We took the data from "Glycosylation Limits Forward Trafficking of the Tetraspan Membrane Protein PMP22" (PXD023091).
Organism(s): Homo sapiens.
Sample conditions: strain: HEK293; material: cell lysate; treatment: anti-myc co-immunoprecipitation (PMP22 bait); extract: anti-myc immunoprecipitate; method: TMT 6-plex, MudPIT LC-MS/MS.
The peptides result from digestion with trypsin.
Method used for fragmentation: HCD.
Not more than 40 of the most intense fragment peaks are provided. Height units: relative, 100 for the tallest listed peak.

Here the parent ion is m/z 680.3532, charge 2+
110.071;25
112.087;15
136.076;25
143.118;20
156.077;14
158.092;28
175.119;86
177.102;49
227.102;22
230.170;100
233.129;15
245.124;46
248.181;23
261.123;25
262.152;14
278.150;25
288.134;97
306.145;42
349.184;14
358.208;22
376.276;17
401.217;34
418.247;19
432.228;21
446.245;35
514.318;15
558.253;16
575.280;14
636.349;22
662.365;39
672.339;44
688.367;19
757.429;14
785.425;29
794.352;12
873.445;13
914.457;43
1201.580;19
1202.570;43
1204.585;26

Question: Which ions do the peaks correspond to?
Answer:
* 175.12 = y1 +R
* 262.15 = y2 +S
* 349.18 = y3 +S
* 575.28 = y5 +PE
* 688.37 = y6 +I
* 914.46 = y8 +PE
* 446.25 = b2 +[TMT6plex]-SE
* 672.34 = b4 +PE
* 785.43 = b5 +I
* 158.09 = y1-NH3
* 245.12 = y2-NH3
* 558.25 = y5-NH3
* 418.25 = a2
* 757.43 = a5
* 112.09 = immonium R-NH3
* 230.17 = tag ion

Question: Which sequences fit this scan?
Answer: [TMT6plex]-SEPEIPESSR, 99%

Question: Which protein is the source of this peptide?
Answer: Tastin (TROAP, Q12815), residues 562 to 571.

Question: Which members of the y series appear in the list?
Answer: y1, y2, y3, y5, y6 and y8.

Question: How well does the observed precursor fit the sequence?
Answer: Calculated m/z 680.3513 implies an error of +2.8 ppm.